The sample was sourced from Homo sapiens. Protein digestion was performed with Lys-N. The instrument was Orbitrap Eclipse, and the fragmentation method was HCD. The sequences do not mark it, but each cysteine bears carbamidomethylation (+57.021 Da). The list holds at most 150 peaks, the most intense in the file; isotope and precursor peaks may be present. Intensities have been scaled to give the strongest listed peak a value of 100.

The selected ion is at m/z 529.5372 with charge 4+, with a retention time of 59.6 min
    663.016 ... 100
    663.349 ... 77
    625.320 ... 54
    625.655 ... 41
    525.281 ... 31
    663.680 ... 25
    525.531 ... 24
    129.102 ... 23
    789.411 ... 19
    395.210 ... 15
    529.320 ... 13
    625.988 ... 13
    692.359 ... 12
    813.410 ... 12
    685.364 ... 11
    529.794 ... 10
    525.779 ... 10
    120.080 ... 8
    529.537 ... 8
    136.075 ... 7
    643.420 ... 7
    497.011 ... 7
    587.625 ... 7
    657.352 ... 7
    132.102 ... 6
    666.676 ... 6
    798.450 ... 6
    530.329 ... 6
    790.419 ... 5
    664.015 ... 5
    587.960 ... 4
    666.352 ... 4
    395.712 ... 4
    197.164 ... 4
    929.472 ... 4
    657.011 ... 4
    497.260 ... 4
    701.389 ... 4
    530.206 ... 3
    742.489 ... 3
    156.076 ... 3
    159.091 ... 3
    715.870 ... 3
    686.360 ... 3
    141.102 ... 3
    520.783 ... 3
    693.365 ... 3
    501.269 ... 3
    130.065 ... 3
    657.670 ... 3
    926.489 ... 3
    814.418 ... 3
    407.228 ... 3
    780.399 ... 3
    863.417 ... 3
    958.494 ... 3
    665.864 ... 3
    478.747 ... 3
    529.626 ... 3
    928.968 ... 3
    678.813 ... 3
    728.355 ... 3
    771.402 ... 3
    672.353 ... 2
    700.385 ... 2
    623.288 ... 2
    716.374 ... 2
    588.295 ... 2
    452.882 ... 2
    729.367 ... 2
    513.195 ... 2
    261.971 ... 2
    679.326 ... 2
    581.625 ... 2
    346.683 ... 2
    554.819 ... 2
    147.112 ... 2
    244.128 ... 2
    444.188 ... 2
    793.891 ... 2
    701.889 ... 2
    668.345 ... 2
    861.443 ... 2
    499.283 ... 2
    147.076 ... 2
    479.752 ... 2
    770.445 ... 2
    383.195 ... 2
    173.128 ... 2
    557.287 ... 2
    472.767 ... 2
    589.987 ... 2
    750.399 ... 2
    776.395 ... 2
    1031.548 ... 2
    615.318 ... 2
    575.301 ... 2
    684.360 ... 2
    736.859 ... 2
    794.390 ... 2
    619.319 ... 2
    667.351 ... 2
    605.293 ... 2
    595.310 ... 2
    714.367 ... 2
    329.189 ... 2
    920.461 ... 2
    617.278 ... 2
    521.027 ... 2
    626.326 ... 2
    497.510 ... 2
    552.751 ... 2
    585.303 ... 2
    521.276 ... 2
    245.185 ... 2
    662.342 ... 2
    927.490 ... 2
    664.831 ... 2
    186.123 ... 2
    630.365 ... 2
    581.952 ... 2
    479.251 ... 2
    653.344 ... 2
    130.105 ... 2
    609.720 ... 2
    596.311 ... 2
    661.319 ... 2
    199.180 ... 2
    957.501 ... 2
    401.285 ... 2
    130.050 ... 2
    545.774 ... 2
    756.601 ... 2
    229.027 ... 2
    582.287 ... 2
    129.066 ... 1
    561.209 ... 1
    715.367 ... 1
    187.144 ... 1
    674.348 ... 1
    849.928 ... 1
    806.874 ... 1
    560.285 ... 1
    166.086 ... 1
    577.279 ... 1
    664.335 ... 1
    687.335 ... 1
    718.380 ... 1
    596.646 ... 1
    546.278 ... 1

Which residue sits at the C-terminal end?
Leucine or isoleucine, written L/I.

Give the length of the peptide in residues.
17 residues in total.

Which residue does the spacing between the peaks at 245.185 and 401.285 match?
The separation is 156.100, consistent with arginine (R) at residue mass 156.101.

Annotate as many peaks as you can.
y1 +I (132.102), y2 +L (245.185), y3 +R (401.285), y5 +IE (643.420), y6 +V (742.489), y8 +CE (1031.548), y11^2 +QRD (715.870), y12^2 +E (780.399), y15^3 +SAR (625.320), y16^3 +L (663.016), y16^4 (497.510), b5^3 (186.123), b7^2 +EQ (407.228), b11^2 (687.335), b12^2 +V (736.859), y13-NH3^2 (849.928), y15-NH3^2 (928.968), b11-NH3^2 (678.813), b12-NH3^2 (728.355), precursor-NH3^4 (525.281), precursor^4 (529.537), int. RDCE (561.209), precursor-NH3^4 M+1 (525.531), precursor-NH3^4 M+2 (525.779), y15^3 M+1 (625.655), y15^3 M+2 (625.988), y15^3 M+3 (626.326), y16^3 M+1 (663.349), y16^3 M+2 (663.680), y16^3 M+3 (664.015), y11^2 M+1 (716.374), y15-NH3^2 M+1 (929.472)

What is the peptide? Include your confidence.
KLSAREQRDCEVIERLI
ID confidence: confident
Probably mixed in: KIQEWIPPSTPYK, charge 3, m/z 529.62; its peaks: y1 (147.112), b4 (499.283), b5 (685.364), y6 (692.359), y7 (789.411), b6 (798.450)